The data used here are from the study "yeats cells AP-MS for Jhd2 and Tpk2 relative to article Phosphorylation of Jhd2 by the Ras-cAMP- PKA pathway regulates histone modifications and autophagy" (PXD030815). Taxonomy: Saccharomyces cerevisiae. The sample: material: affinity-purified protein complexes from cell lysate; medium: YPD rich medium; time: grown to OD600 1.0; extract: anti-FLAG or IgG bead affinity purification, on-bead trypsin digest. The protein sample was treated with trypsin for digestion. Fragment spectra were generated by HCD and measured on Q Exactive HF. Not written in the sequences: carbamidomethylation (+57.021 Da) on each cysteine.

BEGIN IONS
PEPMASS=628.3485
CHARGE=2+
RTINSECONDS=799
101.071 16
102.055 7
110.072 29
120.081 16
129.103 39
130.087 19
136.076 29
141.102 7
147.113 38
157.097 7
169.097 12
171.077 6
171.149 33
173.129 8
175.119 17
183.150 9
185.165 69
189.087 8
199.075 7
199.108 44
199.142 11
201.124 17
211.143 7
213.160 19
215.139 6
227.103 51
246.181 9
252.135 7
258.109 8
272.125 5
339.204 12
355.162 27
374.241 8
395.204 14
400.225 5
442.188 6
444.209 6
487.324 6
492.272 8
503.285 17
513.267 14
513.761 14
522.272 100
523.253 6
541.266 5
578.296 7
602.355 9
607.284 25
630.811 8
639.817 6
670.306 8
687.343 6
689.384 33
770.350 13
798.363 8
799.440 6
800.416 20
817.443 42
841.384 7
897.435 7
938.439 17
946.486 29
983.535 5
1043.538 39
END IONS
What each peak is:
- y1 +K, 147.113
- y2 +V, 246.181
- y3 +Q, 374.241
- y4 +E, 503.285
- y5 +V, 602.355
- y6 +S, 689.384
- y7 +Q, 817.443
- y8 +E, 946.486
- y9 +P, 1043.538
- y9^2, 522.272
- b2 +LV, 213.160
- y1-H2O, 129.103
- y1-NH3, 130.087
- y7-NH3, 800.416
- y9-H2O^2, 513.267
- y9-NH3^2, 513.761
- a2, 185.165
- PE-CO internal, 199.108
- PE internal, 227.103
- EQ internal, 258.109
- PEQ internal, 355.162
- EQSV internal, 444.209
- PEQSV internal, 541.266
- PEQSVE internal, 670.306
- immonium Q, 101.071
- immonium E, 102.055
Assignment: LVPEQSVEQVK 99%
PTMs: none
Formula: C55H94N14O19
Calculated monoisotopic mass: 1254.6820 Da
Precursor mass error: +0.4 ppm
Share of listed intensity explained: 63%
Bonds covered: 9 of 10
Protein: Probable di- and tripeptidase DUG2 (DUG2, P38149)
Organism: Saccharomyces cerevisiae
Residues whose order the peaks leave open: L1-V2